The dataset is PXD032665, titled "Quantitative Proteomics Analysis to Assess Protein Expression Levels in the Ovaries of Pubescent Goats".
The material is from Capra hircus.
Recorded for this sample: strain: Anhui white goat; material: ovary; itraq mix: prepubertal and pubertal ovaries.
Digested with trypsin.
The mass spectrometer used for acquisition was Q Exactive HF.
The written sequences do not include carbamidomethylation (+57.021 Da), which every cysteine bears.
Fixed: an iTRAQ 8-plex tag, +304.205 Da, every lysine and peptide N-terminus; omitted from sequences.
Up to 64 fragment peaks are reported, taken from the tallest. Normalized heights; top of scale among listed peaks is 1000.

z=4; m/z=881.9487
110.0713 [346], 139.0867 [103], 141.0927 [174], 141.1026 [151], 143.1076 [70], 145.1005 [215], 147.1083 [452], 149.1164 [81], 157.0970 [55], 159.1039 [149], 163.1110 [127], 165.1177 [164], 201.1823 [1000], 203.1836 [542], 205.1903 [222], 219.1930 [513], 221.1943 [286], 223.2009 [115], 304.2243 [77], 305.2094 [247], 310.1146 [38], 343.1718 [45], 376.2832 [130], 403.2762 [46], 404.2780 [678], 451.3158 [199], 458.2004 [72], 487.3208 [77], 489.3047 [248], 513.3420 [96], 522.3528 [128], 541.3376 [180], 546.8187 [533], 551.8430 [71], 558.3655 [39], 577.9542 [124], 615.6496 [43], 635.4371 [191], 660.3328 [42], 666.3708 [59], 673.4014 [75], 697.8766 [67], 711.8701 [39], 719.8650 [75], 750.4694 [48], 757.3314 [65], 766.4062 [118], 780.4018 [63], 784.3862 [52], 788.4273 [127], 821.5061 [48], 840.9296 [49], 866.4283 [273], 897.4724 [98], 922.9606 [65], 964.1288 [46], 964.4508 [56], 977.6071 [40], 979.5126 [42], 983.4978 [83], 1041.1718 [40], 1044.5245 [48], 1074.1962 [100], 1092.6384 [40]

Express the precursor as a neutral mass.
Result 3523.766 Da; calc: (m/z − 1.00728) × 4.

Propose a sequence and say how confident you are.
VHKECCHGDLLECADDRADLAK (confidence 0.99)

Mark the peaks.
451.3158  y1
522.3528  y2
635.4371  y3
750.4694  y4
821.5061  y5
977.6071  y6
489.3047  y6++
1092.6384  y7
546.8187  y7++
719.8650  y10++
784.3862  y11++
840.9296  y12++
897.4724  y13++
983.4978  y15++
1041.1718  y21+++
404.2780  b1
541.3376  b2
487.3208  b3++
551.8430  b4++
711.8701  b6++
780.4018  b7++
866.4283  b9++
577.9542  b9+++
922.9606  b10++
615.6496  b10+++
979.5126  b11++
964.1288  b19+++
376.2832  a1
513.3420  a2
310.1146  HGD internal
343.1718  DRA internal
458.2004  ADDR internal
110.0713  immonium H
305.2094  cleaved tag